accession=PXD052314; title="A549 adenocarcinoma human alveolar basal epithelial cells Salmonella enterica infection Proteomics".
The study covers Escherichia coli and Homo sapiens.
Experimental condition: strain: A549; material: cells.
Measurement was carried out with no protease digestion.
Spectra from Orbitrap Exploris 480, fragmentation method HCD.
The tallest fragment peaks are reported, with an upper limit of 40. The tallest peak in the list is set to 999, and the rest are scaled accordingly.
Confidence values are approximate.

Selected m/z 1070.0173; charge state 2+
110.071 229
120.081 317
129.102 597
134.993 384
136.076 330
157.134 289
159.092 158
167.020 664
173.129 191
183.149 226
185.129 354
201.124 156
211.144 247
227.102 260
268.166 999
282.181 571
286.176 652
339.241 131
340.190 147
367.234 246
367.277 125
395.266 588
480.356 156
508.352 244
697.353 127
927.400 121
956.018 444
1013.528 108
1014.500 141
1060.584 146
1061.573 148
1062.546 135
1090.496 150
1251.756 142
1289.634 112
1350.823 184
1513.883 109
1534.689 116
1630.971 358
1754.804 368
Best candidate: ALTVPELTQQMFDAKNMMA - possible, 60%
Annotated peaks:
110.071 229 unassigned
120.081 317 immonium F
129.102 597 unassigned
134.993 384 unassigned
136.076 330 unassigned
157.134 289 a2
159.092 158 unassigned
167.020 664 unassigned
173.129 191 unassigned
183.149 226 unassigned
185.129 354 b2
201.124 156 unassigned
211.144 247 unassigned
227.102 260 unassigned
268.166 999 b3-H2O
282.181 571 unassigned
286.176 652 b3
339.241 131 unassigned
340.190 147 int(PEL)
367.234 246 b4-H2O
367.277 125 unassigned
395.266 588 unassigned
480.356 156 unassigned
508.352 244 unassigned
697.353 127 int(PELTQQ)
927.400 121 y8
956.018 444 unassigned
1013.528 108 unassigned
1014.500 141 unassigned
1060.584 146 unassigned
1061.573 148 unassigned
1062.546 135 unassigned
1090.496 150 unassigned
1251.756 142 unassigned
1289.634 112 unassigned
1350.823 184 unassigned
1513.883 109 unassigned
1534.689 116 unassigned
1630.971 358 unassigned
1754.804 368 y15